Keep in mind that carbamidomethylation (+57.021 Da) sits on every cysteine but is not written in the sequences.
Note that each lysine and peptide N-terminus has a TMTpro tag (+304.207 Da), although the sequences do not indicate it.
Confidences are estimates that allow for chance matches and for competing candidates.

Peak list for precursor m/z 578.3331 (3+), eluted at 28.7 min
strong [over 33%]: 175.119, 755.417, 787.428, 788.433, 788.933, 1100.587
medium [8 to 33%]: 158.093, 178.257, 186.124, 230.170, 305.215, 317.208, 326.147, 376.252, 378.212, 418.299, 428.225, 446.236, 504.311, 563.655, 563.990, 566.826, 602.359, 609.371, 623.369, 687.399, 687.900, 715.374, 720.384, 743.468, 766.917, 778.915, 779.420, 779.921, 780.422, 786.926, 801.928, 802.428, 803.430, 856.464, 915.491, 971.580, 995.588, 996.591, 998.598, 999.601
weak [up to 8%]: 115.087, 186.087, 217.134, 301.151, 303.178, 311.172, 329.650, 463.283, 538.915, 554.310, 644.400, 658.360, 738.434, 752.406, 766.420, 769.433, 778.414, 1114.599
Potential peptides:
1. SAR[Methyl]PFTPGLQGQR, probability 80%
2. anything else, probability 20%
Marked peaks:
y1-NH3: 158.093
y1: 175.119
y2: 303.178
cleaved tag: 305.215
b3^2+: 317.208
y7^2+: 378.212
b2: 463.283
b8^2+: 566.826
b9^2+: 623.369
y6: 658.360
b10^2+: 687.399
b10^2+ 13C: 687.900
y7: 755.417
y8: 856.464
y10: 1100.587

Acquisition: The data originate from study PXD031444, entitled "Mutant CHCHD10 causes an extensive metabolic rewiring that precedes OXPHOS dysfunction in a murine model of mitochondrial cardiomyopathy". Sample source (organism): Mus musculus. Experimental condition: material: heart. Enzyme: trypsin. Precursors were fragmented using HCD; instrument: Orbitrap Fusion Lumos.